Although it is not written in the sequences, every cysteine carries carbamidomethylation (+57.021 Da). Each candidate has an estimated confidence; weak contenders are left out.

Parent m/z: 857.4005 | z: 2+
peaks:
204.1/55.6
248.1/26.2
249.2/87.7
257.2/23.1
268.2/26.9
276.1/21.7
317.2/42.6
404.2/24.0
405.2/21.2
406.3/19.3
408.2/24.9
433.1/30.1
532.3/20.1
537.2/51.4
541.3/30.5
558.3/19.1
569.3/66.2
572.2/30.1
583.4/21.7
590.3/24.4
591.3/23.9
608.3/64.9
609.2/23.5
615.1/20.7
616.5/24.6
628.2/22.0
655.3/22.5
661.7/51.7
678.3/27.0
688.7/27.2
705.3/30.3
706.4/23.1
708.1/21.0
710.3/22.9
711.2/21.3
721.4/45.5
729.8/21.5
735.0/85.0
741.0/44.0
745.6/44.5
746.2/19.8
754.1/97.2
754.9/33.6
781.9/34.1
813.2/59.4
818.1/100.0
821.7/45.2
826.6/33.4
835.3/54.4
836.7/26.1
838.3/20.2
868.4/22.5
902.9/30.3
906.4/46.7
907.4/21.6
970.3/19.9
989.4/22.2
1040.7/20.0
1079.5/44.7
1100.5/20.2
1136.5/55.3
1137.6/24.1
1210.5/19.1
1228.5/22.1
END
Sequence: YLQQQM(+15.99)ANIAECTK (confidence 99%)
Chemical formula: C71H116N20O25S2; Error: +0.1 ppm; Bond coverage: 8 of 13; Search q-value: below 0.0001; Protein match: HetZ-related protein 2 (Tery_0172, Q11A10); Species: Trichodesmium erythraeum
Assigned peaks:
249.2: a2
608.3: y5
835.3: y7
537.2: y4
906.4: y8
721.4: y6
248.1: y2
408.2: y3
590.3: y5-H2O
609.2: y5 M+1
655.3: y11++
907.4: y8 M+1
405.2: b3

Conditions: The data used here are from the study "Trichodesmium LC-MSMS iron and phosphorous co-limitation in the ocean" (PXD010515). Organism(s): Trichodesmium erythraeum IMS101. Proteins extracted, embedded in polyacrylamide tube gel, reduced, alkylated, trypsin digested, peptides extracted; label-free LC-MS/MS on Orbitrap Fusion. Conditions of this sample: strain: IMS101. Protease used: trypsin. The mass spectrometer was Orbitrap Fusion. Fragments were measured at unit resolution, so match them within 0.5 m/z.